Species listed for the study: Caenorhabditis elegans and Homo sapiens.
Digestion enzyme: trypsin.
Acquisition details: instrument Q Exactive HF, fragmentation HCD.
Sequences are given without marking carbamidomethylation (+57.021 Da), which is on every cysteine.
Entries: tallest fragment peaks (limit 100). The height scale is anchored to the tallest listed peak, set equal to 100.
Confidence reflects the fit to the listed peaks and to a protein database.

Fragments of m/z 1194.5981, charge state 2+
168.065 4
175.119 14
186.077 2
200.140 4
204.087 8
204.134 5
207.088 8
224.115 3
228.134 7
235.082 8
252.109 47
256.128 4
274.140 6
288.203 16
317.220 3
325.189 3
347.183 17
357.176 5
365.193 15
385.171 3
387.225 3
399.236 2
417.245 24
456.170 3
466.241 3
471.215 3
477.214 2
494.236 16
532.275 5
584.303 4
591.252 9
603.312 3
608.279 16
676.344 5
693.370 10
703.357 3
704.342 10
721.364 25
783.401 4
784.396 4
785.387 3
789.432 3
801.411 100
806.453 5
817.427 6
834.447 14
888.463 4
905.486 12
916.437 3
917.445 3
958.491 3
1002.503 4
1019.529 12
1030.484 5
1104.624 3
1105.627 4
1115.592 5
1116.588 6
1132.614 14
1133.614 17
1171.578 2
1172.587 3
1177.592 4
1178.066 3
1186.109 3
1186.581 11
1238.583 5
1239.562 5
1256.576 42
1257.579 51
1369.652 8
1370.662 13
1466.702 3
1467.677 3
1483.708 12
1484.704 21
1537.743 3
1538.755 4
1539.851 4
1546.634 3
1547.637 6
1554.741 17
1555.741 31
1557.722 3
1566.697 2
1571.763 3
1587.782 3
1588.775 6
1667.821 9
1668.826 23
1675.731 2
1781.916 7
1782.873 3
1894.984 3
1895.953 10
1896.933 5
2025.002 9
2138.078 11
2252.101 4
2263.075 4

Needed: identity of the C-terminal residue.
That is arginine (R).

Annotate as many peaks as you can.
y1 175.119; y2 288.203; y3 417.245; y4 532.275; y5 603.312; y7 801.411; y8 916.437; y9 1030.484; y11 1256.576; y12 1369.652; y13 1483.708; y14 1554.741; y15 1667.821; b2 252.109; b3 365.193; b4 494.236; b5 608.279; b6 721.364; b7 834.447; b8 905.486; b9 1019.529; b10 1132.614; b14 1587.782; y3-H2O 399.236; y7-H2O 783.401; y11-NH3 1239.562; b2-NH3 235.082; b3-H2O 347.183; b4-NH3 477.214; b5-NH3 591.252; b6-H2O 703.357; b6-NH3 704.342; b7-NH3 817.427; b8-NH3 888.463; b9-NH3 1002.503; b10-NH3 1115.592; b14-H2O^2 785.387; a2 224.115; a4 466.241; a6 693.370; a7 806.453; a10 1104.624; int(NL-CO) 200.140; int(NL) 228.134; int(NLP) 325.189; int(NLE) 357.176; int(DPTA) 385.171; int(PEND) 456.170; y8 M+1 917.445; a10 M+1 1105.627; b10-NH3 M+1 1116.588; b10 M+1 1133.614; y11 M+1 1257.579; y12 M+1 1370.662; y13 M+1 1484.704; y14 M+1 1555.741

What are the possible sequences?
HNLENLLANLPENDPTADELR
Est. probability: 0.98